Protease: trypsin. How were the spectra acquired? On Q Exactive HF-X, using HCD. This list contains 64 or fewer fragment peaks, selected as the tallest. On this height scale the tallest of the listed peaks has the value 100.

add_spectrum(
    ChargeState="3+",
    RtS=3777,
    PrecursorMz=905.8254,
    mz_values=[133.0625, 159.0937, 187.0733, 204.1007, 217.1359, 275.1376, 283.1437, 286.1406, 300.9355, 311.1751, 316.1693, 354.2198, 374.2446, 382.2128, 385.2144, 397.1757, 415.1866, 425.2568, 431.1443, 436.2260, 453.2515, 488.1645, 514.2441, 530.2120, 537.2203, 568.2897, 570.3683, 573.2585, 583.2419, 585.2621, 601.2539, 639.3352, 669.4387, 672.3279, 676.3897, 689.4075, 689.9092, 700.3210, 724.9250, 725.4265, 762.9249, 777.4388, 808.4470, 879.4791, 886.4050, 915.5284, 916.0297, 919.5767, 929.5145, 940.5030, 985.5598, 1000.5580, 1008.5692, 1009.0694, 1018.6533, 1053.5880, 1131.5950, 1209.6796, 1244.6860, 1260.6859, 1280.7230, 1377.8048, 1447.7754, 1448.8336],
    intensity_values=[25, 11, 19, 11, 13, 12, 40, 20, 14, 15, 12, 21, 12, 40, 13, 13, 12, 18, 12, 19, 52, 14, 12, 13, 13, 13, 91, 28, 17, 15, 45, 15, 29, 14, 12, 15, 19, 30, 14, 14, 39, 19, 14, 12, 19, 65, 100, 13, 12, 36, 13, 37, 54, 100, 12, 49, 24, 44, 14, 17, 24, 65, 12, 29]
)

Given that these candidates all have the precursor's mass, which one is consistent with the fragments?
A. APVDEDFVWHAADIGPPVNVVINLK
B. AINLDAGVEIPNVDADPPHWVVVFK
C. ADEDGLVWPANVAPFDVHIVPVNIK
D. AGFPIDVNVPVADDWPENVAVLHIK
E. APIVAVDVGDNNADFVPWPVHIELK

ADEDGLVWPANVAPFDVHIVPVNIK, labeled C.

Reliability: almost certain, 99%
Peak assignments:
374.2446 → y3
570.3683 → y5
669.4387 → y6
919.5767 → y8
1018.6533 → y9
1377.8048 → y12
689.4075 → y12²⁺
1448.8336 → y13
724.9250 → y13²⁺
915.5284 → y17²⁺
1008.5692 → y18²⁺
187.0733 → b2
431.1443 → b4
488.1645 → b5
601.2539 → b6
700.3210 → b7
886.4050 → b8
583.2419 → b6-H2O
573.2585 → a6
672.3279 → a7
283.1437 → PAN internal
286.1406 → DGL internal
311.1751 → PVN internal
316.1693 → APF internal
382.2128 → PANV internal
385.2144 → DGLV internal
415.1866 → EDGL internal
453.2515 → PANVA internal
159.0937 → imm W
689.9092 → y12²⁺ 13C
725.4265 → y13²⁺ 13C
916.0297 → y17²⁺ 13C
1009.0694 → y18²⁺ 13C